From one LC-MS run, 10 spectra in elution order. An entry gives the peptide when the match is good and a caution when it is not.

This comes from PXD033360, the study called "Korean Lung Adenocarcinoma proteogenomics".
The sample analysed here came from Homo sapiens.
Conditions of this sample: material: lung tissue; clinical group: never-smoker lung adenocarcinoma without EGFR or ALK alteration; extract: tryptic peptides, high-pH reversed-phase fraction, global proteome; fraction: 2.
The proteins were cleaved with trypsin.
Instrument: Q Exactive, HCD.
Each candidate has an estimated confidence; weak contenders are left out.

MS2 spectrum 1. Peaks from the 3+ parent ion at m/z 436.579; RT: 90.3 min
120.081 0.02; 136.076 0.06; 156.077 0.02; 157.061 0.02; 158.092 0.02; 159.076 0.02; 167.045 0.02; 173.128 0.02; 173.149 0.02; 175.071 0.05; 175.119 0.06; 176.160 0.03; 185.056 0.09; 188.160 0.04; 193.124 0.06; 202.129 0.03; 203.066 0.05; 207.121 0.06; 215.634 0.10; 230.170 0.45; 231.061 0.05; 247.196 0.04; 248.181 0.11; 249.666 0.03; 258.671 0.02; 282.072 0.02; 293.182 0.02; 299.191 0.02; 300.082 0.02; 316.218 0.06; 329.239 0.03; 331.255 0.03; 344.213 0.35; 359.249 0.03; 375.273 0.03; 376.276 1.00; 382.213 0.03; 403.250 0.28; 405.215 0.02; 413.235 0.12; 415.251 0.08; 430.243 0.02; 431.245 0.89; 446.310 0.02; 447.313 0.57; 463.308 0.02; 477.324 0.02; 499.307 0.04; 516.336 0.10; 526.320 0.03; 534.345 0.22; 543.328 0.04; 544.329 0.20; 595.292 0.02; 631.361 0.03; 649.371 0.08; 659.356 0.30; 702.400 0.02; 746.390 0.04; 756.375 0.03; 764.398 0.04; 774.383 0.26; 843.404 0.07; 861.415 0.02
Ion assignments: 376.28 is y1 | 447.31 is y2 | 534.35 is y3 | 649.37 is y4 | 764.40 is y5 | 344.21 is b1 | 431.25 is b2 | 544.33 is b3 | 659.36 is b4 | 774.38 is b5 | 861.42 is b6 | 359.25 is y1-NH3 | 258.67 is y3-H2O++ | 631.36 is y4-H2O | 746.39 is y5-H2O | 430.24 is y6-H2O++ | 413.24 is b2-H2O | 526.32 is b3-H2O | 756.38 is b5-H2O | 843.40 is b6-H2O | 316.22 is a1 | 403.25 is a2 | 516.34 is a3 | 159.08 is int. SA | 175.07 is int. DS-CO | 185.06 is int. DS-H2O | 203.07 is int. DS | 231.06 is int. DD | 230.17 is whole tag
What it could be:
* (+229.16)-NSLDDSAK(+229.16), 0.99
Neutral mass: 1306.715 Da | Residues the ladder does not order: none

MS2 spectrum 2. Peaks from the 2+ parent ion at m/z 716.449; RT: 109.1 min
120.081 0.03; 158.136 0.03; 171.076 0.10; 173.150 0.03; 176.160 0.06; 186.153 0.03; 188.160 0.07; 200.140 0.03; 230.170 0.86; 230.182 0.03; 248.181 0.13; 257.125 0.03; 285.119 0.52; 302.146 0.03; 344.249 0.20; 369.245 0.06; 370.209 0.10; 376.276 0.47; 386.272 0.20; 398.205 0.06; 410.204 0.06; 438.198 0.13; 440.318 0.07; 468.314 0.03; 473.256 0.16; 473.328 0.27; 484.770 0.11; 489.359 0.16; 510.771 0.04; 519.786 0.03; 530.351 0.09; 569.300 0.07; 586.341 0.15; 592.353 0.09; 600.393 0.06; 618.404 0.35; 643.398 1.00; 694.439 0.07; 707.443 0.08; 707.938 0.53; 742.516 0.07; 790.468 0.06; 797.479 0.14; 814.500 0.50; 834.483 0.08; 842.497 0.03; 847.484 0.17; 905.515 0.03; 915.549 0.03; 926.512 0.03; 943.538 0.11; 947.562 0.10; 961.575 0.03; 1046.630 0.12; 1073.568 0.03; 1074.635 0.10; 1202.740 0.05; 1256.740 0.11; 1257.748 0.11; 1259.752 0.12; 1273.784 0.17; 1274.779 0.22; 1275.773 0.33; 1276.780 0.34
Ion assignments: 376.28 is y1 | 489.36 is y2 | 618.40 is y3 | 834.48 is y5 | 947.56 is y6 | 1046.63 is y7 | 386.27 is b1 | 814.50 is b5 | 943.54 is b6 | 600.39 is y3-H2O | 468.31 is b2-NH3 | 797.48 is b5-NH3 | 926.51 is b6-NH3 | 915.55 is a6 | 707.44 is p-H2O++ | 707.94 is p-NH3++ | 230.17 is whole tag
What it could be:
* (+229.16)-RVLTDELK(+229.16), 0.99
Neutral mass: 1430.883 Da | Residues the ladder does not order: T4-D5

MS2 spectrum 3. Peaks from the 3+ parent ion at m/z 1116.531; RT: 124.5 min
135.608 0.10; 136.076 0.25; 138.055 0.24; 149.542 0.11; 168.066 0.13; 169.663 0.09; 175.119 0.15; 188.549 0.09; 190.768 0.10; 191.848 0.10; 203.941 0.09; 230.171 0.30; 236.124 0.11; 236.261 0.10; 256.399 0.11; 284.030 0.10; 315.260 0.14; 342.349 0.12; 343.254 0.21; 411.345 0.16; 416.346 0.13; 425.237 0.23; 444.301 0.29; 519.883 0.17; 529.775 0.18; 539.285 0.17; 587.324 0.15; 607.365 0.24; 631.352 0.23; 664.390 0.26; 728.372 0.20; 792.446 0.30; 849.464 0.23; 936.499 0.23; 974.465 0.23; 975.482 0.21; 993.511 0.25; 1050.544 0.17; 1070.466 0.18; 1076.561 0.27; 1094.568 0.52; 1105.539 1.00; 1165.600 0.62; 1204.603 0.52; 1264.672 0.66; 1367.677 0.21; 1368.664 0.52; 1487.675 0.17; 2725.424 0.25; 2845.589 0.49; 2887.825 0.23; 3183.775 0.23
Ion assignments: 175.12 is y1 | 631.35 is y6 | 343.25 is b1 | 444.30 is b2 | 607.37 is b3 | 664.39 is b4 | 792.45 is b5 | 849.46 is b6 | 936.50 is b7 | 993.51 is b8 | 1094.57 is b9 | 1165.60 is b10 | 1264.67 is b11 | 728.37 is y7-NH3 | 1105.54 is y10-CH4SO | 1204.60 is y11-CH4SO | 1367.68 is y12-CH4SO | 1076.56 is b9-H2O | 315.26 is a1 | 136.08 is immonium Y | 230.17 is whole tag
What it could be:
* (+229.16)-ITYGQGSGTAVYNNNM(+15.99)YVNM(+15.99)YNTGNIAR, 0.90
Neutral mass: 3346.571 Da | Residues the ladder does not order: Y12-N22, T23-A27

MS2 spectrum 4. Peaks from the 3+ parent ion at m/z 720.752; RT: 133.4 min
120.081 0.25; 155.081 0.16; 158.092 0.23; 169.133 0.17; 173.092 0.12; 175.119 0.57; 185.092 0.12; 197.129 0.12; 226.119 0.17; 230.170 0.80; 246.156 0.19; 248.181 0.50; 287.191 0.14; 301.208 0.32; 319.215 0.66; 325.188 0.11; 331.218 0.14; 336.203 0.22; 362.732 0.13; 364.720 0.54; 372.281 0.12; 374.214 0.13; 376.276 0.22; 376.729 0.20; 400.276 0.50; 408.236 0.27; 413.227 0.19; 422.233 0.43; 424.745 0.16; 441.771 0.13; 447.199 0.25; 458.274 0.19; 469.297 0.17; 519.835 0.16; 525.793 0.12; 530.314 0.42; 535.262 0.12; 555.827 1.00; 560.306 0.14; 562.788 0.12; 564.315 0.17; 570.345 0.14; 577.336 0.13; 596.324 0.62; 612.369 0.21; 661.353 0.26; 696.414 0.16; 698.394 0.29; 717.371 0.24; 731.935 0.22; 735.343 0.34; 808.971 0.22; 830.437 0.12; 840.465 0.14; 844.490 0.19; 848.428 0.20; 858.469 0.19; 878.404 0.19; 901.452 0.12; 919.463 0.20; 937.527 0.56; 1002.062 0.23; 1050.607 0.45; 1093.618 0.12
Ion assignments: 175.12 is y1 | 246.16 is y2 | 374.21 is y3 | 698.39 is y7 | 840.47 is y9 | 937.53 is y10 | 1050.61 is y11 | 331.22 is b1 | 530.31 is b4 | 441.77 is b7++ | 555.83 is b9++ | 612.37 is b10++ | 696.41 is b12++ | 731.94 is b13++ | 808.97 is b15++ | 844.49 is b16++ | 158.09 is y1-NH3 | 1093.62 is b9-NH3 | 226.12 is int. GAP | 325.19 is int. GAPV | 230.17 is whole tag
What it could be:
* (+229.16)-TAGAPVRLDLPAAPGAVQAR, 0.99
Neutral mass: 2159.234 Da | Residues the ladder does not order: A2-A4, P5-R7, L8-D9, P14-G15

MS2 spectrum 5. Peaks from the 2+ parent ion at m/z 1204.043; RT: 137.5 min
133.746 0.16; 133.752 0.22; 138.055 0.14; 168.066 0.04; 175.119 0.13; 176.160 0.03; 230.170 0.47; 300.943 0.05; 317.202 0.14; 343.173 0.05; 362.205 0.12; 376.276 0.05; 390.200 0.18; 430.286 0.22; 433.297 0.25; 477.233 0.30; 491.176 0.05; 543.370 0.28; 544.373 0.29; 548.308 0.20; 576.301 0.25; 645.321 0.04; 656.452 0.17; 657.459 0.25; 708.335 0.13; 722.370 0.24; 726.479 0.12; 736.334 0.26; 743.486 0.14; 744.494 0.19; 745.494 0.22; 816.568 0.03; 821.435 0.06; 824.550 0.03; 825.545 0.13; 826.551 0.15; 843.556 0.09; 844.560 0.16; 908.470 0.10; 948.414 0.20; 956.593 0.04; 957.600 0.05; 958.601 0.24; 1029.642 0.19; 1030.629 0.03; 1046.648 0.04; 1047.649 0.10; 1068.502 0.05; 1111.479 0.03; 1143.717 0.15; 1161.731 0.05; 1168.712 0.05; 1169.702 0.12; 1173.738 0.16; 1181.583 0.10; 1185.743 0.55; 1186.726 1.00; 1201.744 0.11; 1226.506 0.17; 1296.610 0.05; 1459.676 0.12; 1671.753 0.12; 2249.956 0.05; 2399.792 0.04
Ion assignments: 376.28 is y1 | 433.30 is y2 | 722.37 is y4 | 821.44 is y5 | 908.47 is y6 | 1068.50 is y7 | 1181.58 is y8 | 1296.61 is y9 | 1459.68 is y10 | 1671.75 is y12 | 390.20 is b1 | 477.23 is b2 | 576.30 is b3 | 736.33 is b4 | 948.41 is b6 | 1111.48 is b7 | 1226.51 is b8 | 362.21 is a1 | 548.31 is a3 | 708.34 is a4 | 491.18 is int. PDYD | 230.17 is whole tag
What it could be:
* (+229.16)-C(+57.02)SVC(+57.02)PDYDLC(+57.02)SVC(+57.02)EGK(+229.16), 0.99
Neutral mass: 2406.071 Da | Residues the ladder does not order: P5-D6, C13-E14

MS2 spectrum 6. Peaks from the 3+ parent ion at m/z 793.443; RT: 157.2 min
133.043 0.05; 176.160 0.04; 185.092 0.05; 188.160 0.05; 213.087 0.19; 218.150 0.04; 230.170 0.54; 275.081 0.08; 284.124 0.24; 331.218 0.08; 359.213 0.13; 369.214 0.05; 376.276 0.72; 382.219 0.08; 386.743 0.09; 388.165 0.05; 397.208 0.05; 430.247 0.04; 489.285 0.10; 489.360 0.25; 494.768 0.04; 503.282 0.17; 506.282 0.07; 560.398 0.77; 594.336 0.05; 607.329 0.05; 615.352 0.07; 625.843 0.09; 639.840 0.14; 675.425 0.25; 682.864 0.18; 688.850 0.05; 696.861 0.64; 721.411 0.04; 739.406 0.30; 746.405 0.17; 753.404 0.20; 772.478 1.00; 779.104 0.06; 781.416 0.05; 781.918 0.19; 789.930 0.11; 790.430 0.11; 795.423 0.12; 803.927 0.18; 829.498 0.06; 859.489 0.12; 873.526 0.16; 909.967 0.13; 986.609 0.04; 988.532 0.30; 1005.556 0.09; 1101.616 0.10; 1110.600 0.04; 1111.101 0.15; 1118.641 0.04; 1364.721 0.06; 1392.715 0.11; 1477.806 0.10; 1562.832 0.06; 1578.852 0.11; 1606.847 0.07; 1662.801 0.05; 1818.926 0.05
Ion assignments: 376.28 is y1 | 489.36 is y2 | 560.40 is y3 | 675.43 is y4 | 772.48 is y5 | 386.74 is y5++ | 873.53 is y6 | 986.61 is y7 | 359.21 is b1 | 506.28 is b2 | 607.33 is b3 | 382.22 is b4++ | 1005.56 is b6 | 503.28 is b6++ | 1118.64 is b7 | 639.84 is b8++ | 1392.72 is b9 | 696.86 is b9++ | 753.40 is b10++ | 1606.85 is b11 | 803.93 is b11++ | 1818.93 is b13 | 909.97 is b13++ | 746.41 is b4-NH3 | 859.49 is b5-NH3 | 430.25 is b5-NH3++ | 988.53 is b6-NH3 | 494.77 is b6-NH3++ | 1101.62 is b7-NH3 | 331.22 is a1 | 1364.72 is a9 | 1578.85 is a11 | 185.09 is int. PD-CO | 213.09 is int. PD | 275.08 is int. C(+57.02)N | 284.12 is int. PDA | 388.17 is int. IC(+57.02)N | 397.21 is int. PDAL | 133.04 is immonium C(cam) | 230.17 is whole tag
What it could be:
* (+229.16)-EFTRLEIC(+57.02)NLTPDALK(+229.16), 0.99
Neutral mass: 2377.307 Da | Residues the ladder does not order: L5-E6

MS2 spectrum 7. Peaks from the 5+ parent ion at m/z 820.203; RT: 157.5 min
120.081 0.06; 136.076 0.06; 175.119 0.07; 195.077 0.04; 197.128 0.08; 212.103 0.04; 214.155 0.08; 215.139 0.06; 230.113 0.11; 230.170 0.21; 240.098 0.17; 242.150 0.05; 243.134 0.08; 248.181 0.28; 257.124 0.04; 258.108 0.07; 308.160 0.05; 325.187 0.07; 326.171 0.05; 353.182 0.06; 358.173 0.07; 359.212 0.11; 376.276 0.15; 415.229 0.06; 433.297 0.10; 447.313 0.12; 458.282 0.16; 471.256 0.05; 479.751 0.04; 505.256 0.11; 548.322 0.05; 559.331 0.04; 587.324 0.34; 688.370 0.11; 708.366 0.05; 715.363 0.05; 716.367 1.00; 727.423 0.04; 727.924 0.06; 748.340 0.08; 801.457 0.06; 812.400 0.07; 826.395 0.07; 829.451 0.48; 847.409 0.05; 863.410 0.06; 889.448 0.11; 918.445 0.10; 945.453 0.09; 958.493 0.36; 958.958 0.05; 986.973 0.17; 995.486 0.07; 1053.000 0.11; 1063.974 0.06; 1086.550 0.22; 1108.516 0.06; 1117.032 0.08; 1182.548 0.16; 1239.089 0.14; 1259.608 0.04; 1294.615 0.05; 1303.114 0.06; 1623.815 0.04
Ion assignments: 175.12 is y1 | 505.26 is y4 | 748.34 is y6 | 847.41 is y7 | 918.45 is y8 | 1259.61 is y11 | 708.37 is y12++ | 889.45 is y15++ | 359.21 is b1 | 458.28 is b2 | 587.32 is b3 | 716.37 is b4 | 829.45 is b5 | 958.49 is b6 | 1086.55 is b7 | 1623.82 is y14-NH3 | 812.40 is y14-NH3++ | 945.45 is y16-NH3++ | 559.33 is a3 | 688.37 is a4 | 801.46 is a5 | 197.13 is int. LT-H2O | 212.10 is int. TQ-H2O | 214.16 is int. QL-CO | 215.14 is int. LT | 230.11 is int. TQ | 240.10 is int. EQ-H2O | 242.15 is int. QL | 243.13 is int. EL | 257.12 is int. QQ | 258.11 is int. EQ | 358.17 is int. TQQ | 471.26 is int. QLTQ | 230.17 is whole tag
What it could be:
* (+229.16)-EVEELEQLTQQLMQDM(+15.99)EHPQRQNVAVNELC(+57.02)GR, 0.45
* (+229.16)-EVEELEQLTQQLM(+15.99)QDMEHPQRQNVAVNELC(+57.02)GR, 0.45
Neutral mass: 4095.979 Da

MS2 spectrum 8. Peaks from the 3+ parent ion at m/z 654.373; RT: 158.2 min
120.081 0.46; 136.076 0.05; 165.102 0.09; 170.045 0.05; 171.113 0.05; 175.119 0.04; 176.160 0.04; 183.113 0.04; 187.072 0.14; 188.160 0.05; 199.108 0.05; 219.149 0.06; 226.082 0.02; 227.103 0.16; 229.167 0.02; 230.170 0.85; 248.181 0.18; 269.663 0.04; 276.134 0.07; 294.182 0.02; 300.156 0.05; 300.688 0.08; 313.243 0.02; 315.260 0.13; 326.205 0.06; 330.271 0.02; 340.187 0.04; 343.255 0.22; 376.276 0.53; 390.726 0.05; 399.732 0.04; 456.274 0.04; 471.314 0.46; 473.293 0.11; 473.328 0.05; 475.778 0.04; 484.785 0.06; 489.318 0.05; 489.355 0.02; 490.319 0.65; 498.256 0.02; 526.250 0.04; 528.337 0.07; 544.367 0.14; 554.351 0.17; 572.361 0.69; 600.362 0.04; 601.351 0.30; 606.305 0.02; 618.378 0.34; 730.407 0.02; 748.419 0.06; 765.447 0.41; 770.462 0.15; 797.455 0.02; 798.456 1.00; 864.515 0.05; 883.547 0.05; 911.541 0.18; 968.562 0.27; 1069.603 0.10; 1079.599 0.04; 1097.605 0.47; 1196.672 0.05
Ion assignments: 376.28 is y1 | 490.32 is y2 | 618.38 is y3 | 765.45 is y4 | 864.52 is y5 | 343.26 is b1 | 471.31 is b2 | 572.36 is b3 | 798.46 is b5 | 911.54 is b6 | 968.56 is b7 | 1097.61 is b8 | 1196.67 is b9 | 473.29 is y2-NH3 | 601.35 is y3-NH3 | 748.42 is y4-NH3 | 554.35 is b3-H2O | 1079.60 is b8-H2O | 315.26 is a1 | 544.37 is a3 | 770.46 is a5 | 883.55 is a6 | 1069.60 is a8 | 171.11 is int. LG | 187.07 is int. GE | 199.11 is int. TP | 227.10 is int. PE | 276.13 is int. FQ | 300.16 is int. ELG | 340.19 is int. PEL | 526.25 is int. PELGE | 120.08 is immonium F | 230.17 is whole tag
What it could be:
* (+229.16)-IQTPELGEVFQNK(+229.16), 0.99
Neutral mass: 1960.097 Da | Residues the ladder does not order: P4-E5

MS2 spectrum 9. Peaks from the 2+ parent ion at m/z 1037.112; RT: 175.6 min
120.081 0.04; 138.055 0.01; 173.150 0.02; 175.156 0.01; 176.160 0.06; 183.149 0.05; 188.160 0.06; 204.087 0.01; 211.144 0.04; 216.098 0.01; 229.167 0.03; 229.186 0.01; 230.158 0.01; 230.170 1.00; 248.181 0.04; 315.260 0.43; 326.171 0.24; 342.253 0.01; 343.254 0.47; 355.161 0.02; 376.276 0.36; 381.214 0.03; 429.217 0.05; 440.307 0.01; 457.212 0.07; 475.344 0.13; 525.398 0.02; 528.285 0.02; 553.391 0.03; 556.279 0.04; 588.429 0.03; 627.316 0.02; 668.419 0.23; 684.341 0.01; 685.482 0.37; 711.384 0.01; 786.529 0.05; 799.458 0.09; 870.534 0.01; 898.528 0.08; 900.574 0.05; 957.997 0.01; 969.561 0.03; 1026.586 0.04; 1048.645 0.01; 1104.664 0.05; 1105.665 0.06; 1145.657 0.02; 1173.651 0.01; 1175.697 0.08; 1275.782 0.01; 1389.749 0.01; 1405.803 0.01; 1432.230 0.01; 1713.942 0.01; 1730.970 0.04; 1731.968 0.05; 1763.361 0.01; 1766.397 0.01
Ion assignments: 376.28 is y1 | 475.34 is y2 | 588.43 is y3 | 685.48 is y4 | 786.53 is y5 | 900.57 is y6 | 1104.66 is y8 | 1175.70 is y9 | 1405.80 is y11 | 1730.97 is y14 | 343.25 is b1 | 440.31 is b2 | 553.39 is b3 | 668.42 is b4 | 799.46 is b5 | 898.53 is b6 | 969.56 is b7 | 1026.59 is b8 | 1173.65 is b9 | 1713.94 is y14-NH3 | 315.26 is a1 | 525.40 is a3 | 870.53 is a6 | 1145.66 is a9 | 183.15 is int. PL-CO | 211.14 is int. PL | 216.10 is int. NT | 326.17 is int. PLD | 457.21 is int. PLDM | 556.28 is int. PLDMV | 627.32 is int. PLDMVA | 120.08 is immonium F | 230.17 is whole tag | 1105.67 is y8 M+1 | 1731.97 is y14 M+1
What it could be:
* (+229.16)-IPLDMVAGFNTPLVK(+229.16), 0.99
Neutral mass: 2072.209 Da | Residues the ladder does not order: none

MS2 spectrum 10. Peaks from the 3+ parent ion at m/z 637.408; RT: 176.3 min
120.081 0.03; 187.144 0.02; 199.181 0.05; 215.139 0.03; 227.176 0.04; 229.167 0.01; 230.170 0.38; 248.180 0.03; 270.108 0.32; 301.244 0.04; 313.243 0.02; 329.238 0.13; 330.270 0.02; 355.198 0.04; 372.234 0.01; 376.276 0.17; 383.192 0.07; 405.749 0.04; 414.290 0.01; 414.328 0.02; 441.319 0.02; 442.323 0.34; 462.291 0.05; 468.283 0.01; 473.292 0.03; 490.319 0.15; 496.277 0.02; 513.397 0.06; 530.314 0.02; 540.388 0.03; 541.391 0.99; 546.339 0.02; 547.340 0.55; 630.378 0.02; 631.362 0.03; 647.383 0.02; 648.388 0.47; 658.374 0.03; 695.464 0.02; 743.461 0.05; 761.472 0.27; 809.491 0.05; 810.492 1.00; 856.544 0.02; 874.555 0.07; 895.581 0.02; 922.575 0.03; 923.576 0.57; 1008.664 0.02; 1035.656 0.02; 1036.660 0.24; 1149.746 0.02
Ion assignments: 376.28 is y1 | 490.32 is y2 | 547.34 is y3 | 648.39 is y4 | 761.47 is y5 | 874.56 is y6 | 329.24 is b1 | 442.32 is b2 | 541.39 is b3 | 695.46 is b5 | 810.49 is b6 | 923.58 is b7 | 1036.66 is b8 | 1149.75 is b9 | 473.29 is y2-NH3 | 530.31 is y3-NH3 | 630.38 is y4-H2O | 631.36 is y4-NH3 | 743.46 is y5-H2O | 372.23 is y5-H2O++ | 856.54 is y6-H2O | 301.24 is a1 | 414.33 is a2 | 513.40 is a3 | 895.58 is a7 | 1008.66 is a8 | 187.14 is int. LT-CO | 199.18 is int. LL-CO | 215.14 is int. LT | 227.18 is int. LL | 270.11 is int. PGD | 383.19 is int. PGDL | 496.28 is int. PGDLL | 230.17 is whole tag
What it could be:
* (+229.16)-VLVPGDLLILTGNK(+229.16), 0.99
Neutral mass: 1909.202 Da | Residues the ladder does not order: P4-G5